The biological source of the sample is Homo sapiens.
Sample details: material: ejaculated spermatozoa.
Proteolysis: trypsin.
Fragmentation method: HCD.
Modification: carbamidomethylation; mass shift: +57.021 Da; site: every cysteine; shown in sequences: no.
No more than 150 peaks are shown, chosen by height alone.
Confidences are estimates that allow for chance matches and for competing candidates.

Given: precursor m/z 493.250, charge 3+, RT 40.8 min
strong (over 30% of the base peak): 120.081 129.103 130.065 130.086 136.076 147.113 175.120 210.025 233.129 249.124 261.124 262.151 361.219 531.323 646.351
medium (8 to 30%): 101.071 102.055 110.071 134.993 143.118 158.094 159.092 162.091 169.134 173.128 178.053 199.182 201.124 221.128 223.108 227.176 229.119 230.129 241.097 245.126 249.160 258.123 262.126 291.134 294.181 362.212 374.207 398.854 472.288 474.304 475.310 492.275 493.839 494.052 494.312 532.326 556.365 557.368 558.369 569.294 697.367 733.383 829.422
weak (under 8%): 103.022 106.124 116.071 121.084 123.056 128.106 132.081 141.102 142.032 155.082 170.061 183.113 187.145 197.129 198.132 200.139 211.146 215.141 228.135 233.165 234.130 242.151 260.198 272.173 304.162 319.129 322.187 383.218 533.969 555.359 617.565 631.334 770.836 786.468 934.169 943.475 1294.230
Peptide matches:
1. WAPYLNSN(+0.98)GLVSR (highly likely, 90%)
Modifications: deamidation on N8; Calculated mass: 1476.7361 Da; Observed mass: 1476.728 Da; Order not shown by the fragments: W1-A2, P3-N6
Annotation:
- immonium Y, 136.08
- y1-NH3, 158.09
- immonium W, 159.09
- y1, 175.12
- a2, 230.13
- y2-NH3, 245.13
- b2, 258.12
- y2, 262.15
- y3, 361.22
- PYL internal, 374.21
- y4, 474.30
- y5, 531.32
- y5 isotope, 532.33
- y6, 646.35
- y7, 733.38
- y8-H2O, 829.42
- y9-NH3, 943.48